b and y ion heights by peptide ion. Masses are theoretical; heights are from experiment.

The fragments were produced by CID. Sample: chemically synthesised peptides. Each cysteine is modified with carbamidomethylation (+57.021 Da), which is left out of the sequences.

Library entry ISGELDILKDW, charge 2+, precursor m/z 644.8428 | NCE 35
<pre>
201.123=6 (b2)
205.097=14 (y1)
258.145=1 (b3)
320.124=71 (y2)
387.187=28 (b4)
395.211=2 (y6^2)
448.219=100 (y3)
451.753=4 (y7^2)
485.284=2 (b9^2)
500.271=15 (b5)
516.274=1 (y8^2)
542.798=25 (b10^2)
544.785=6 (y9^2)
561.303=66 (y4)
588.301=10 (y10^2)
615.298=25 (b6)
674.387=24 (y5)
728.383=57 (b7)
789.414=50 (y6)
841.467=77 (b8)
902.498=34 (y7)
969.562=59 (b9)
1031.541=4 (y8)
1084.589=46 (b10)
1088.562=33 (y9)
1175.594=18 (y10)
</pre>

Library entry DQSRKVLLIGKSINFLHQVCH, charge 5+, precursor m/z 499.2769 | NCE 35
<pre>
156.077=32 (y1)
208.092=1 (y3^2)
227.436=22 (y5^3)
244.093=20 (b2)
244.117=20 (b4^2)
265.131=1 (y6^3)
272.121=9 (y4^2)
276.496=1 (b7^3)
308.164=6 (b5^2)
314.153=2 (y7^3)
314.191=2 (b8^3)
316.107=19 (y2)
331.125=3 (b3)
340.650=30 (y5^2)
351.885=1 (b9^3)
352.168=1 (y8^3)
357.698=51 (b6^2)
370.893=6 (b10^3)
389.862=4 (y9^3)
397.192=16 (y6^2)
413.591=14 (b11^3)
414.240=23 (b7^2)
415.176=38 (y3)
442.602=14 (b12^3)
461.571=15 (y11^3)
470.727=53 (y7^2)
470.782=53 (b8^2)
480.296=68 (b13^3)
480.579=68 (y12^3)
487.226=32 (b4)
518.273=2 (y13^3)
518.310=2 (b14^3)
527.324=100 (b9^2)
527.748=100 (y8^2)
543.234=29 (y4)
555.835=63 (b10^2)
555.968=63 (y14^3)
567.333=15 (b15^3)
584.290=43 (y9^2)
605.028=20 (b16^3)
615.321=35 (b5)
619.883=64 (b11^2)
626.685=48 (y16^3)
627.806=79 (y10^2)
663.399=11 (b12^2)
669.384=6 (y17^3)
680.293=44 (y5)
691.854=5 (y11^2)
693.401=23 (b18^3)
714.389=14 (b6)
719.941=36 (b13^2)
720.364=36 (y12^2)
721.417=15 (y18^3)
726.423=22 (b19^3)
776.906=31 (y13^2)
776.962=31 (b14^2)
779.767=1 (b20^3)
793.377=10 (y6)
827.473=7 (b7)
833.448=9 (y14^2)
850.496=20 (b15^2)
889.990=1 (y15^2)
907.038=11 (b16^2)
939.525=3 (y16^2)
940.446=9 (y7)
940.557=9 (b8)
975.568=1 (b17^2)
1003.572=1 (y17^2)
1053.641=2 (b9)
1054.489=4 (y8)
1081.623=1 (y18^2)
1089.131=1 (b19^2)
1110.663=1 (b10)
1167.573=1 (y9)
1169.147=1 (b20^2)
1238.758=1 (b11)
1254.605=1 (y10)
1325.790=1 (b12)
1438.874=1 (b13)
</pre>

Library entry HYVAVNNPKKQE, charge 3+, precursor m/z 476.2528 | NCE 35
<pre>
148.060=3 (y1)
236.121=1 (b4^2)
276.119=5 (y2)
285.655=1 (b5^2)
301.130=55 (b2)
315.184=14 (y5^2)
372.206=4 (y6^2)
400.198=13 (b3)
404.214=7 (y3)
429.227=6 (y7^2)
448.225=5 (b8^2)
478.762=1 (y8^2)
514.280=30 (y9^2)
532.309=3 (y4)
563.814=100 (y10^2)
570.303=15 (b5)
576.320=29 (b10^2)
629.362=19 (y5)
640.349=19 (b11^2)
645.346=78 (y11^2)
684.346=11 (b6)
743.405=3 (y6)
798.389=6 (b7)
857.448=4 (y7)
895.442=1 (b8)
956.516=1 (y8)
1023.537=1 (b9)
1027.553=1 (y9)
1151.632=1 (b10)
</pre>

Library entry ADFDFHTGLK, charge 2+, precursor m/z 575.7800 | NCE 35
<pre>
187.071=2 (b2)
260.197=1 (y2)
278.166=1 (y5^2)
317.218=4 (y3)
334.140=2 (b3)
351.700=2 (y6^2)
409.214=3 (y7^2)
417.674=1 (b7^2)
418.266=13 (y4)
449.167=6 (b4)
482.748=100 (y8^2)
502.727=1 (b9^2)
540.261=15 (y9^2)
555.325=14 (y5)
596.235=3 (b5)
702.393=20 (y6)
733.294=8 (b6)
817.420=20 (y7)
834.342=4 (b7)
891.363=1 (b8)
964.489=10 (y8)
1004.447=10 (b9)
1079.516=1 (y9)
</pre>

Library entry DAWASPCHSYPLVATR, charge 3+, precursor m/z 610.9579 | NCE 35
<pre>
175.119=1 (y1)
187.071=4 (b2)
276.167=2 (y2)
280.182=1 (y5^2)
328.708=35 (y6^2)
347.204=7 (y3)
373.151=23 (b3)
410.240=1 (y7^2)
444.188=18 (b4)
446.272=13 (y4)
453.756=2 (y8^2)
463.185=1 (b8^2)
506.701=1 (b9^2)
522.285=2 (y9^2)
531.220=11 (b5)
559.356=5 (y5)
588.232=37 (b10^2)
602.301=12 (y10^2)
628.273=1 (b6)
636.759=5 (b11^2)
650.827=49 (y11^2)
656.409=48 (y6)
694.343=88 (y12^2)
729.862=100 (y13^2)
742.835=7 (b13^2)
778.354=3 (b14^2)
788.303=1 (b7)
819.472=1 (y7)
822.901=48 (y14^2)
828.877=1 (b15^2)
858.420=1 (y15^2)
906.504=5 (y8)
925.362=1 (b8)
1012.394=1 (b9)
1043.563=1 (y9)
1175.458=13 (b10)
1203.594=1 (y10)
1300.647=1 (y11)
1385.594=1 (b12)
</pre>

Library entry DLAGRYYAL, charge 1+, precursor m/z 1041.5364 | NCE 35
<pre>
357.177=1 (b4)
366.202=1 (y3)
513.278=5 (b5)
529.266=1 (y4)
676.341=2 (b6)
685.367=1 (y5)
742.388=2 (y6)
813.425=8 (y7)
839.405=3 (b7)
910.442=7 (b8)
926.509=100 (y8)
</pre>

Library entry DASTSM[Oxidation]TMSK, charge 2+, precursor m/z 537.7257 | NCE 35
<pre>
187.071=24 (b2)
234.145=12 (y2)
274.103=20 (b3)
307.138=2 (y5^2)
350.654=3 (y6^2)
365.185=6 (y3)
375.151=12 (b4)
401.178=7 (y7^2)
444.694=100 (y8^2)
462.183=17 (b5)
466.233=19 (y4)
480.212=27 (y9^2)
609.218=7 (b6)
613.268=36 (y5)
700.300=85 (y6)
710.266=5 (b7)
801.348=62 (y7)
841.307=13 (b8)
888.380=86 (y8)
928.339=11 (b9)
959.417=1 (y9)
</pre>

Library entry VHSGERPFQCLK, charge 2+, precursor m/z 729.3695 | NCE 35
<pre>
237.135=39 (b2)
260.197=6 (y2)
324.167=12 (b3)
333.670=1 (b6^2)
381.188=2 (b4)
382.196=1 (b7^2)
420.228=17 (y3)
455.730=1 (b8^2)
474.758=2 (y7^2)
510.231=17 (b5)
519.759=5 (b9^2)
539.279=1 (y8^2)
548.286=6 (y4)
567.790=2 (y9^2)
599.775=71 (b10^2)
611.306=64 (y10^2)
656.317=82 (b11^2)
666.332=39 (b6)
679.835=94 (y11^2)
695.354=3 (y5)
763.385=2 (b7)
792.407=35 (y6)
910.453=19 (b8)
948.508=32 (y7)
1038.512=38 (b9)
1077.551=5 (y8)
1134.572=32 (y9)
1198.542=8 (b10)
1221.604=100 (y10)
1311.626=16 (b11)
1358.663=1 (y11)
</pre>

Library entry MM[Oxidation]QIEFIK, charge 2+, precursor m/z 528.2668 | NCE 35
<pre>
147.113=1 (y1)
260.197=5 (y2)
268.658=1 (y4^2)
279.083=22 (b2)
325.200=1 (y5^2)
389.229=3 (y6^2)
407.142=31 (b3)
407.265=31 (y3)
462.747=34 (y7^2)
520.226=14 (b4)
536.308=21 (y4)
649.268=35 (b5)
649.392=35 (y5)
777.451=100 (y6)
796.337=7 (b6)
909.421=17 (b7)
924.486=17 (y7)
</pre>

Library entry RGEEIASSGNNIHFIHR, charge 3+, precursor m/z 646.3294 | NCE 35
<pre>
213.135=1 (y3^2)
214.130=1 (b2)
293.153=3 (b5^2)
312.178=12 (y2)
328.672=2 (b6^2)
343.172=5 (b3)
355.198=24 (y5^2)
372.188=3 (b7^2)
411.740=8 (y6^2)
415.704=3 (b8^2)
425.262=28 (y3)
444.215=5 (b9^2)
468.762=4 (y7^2)
472.215=16 (b4)
501.236=6 (b10^2)
525.783=13 (y8^2)
554.294=25 (y9^2)
558.257=26 (b11^2)
572.330=65 (y4)
585.299=21 (b5)
614.799=44 (b12^2)
641.326=4 (y11^2)
656.336=23 (b6)
676.845=4 (y12^2)
683.329=67 (b13^2)
709.389=100 (y5)
733.387=10 (y13^2)
743.368=16 (b7)
756.863=31 (b14^2)
813.405=32 (b15^2)
822.473=19 (y6)
830.400=17 (b8)
862.429=5 (y15^2)
881.935=44 (b16^2)
887.422=14 (b9)
890.940=9 (y16^2)
936.516=8 (y7)
1001.465=15 (b10)
1050.559=4 (y8)
1107.581=4 (y9)
1115.508=22 (b11)
1194.613=1 (y10)
1228.592=31 (b12)
1281.645=1 (y11)
1352.682=1 (y12)
1365.651=1 (b13)
1512.719=1 (b14)
1625.803=1 (b15)
</pre>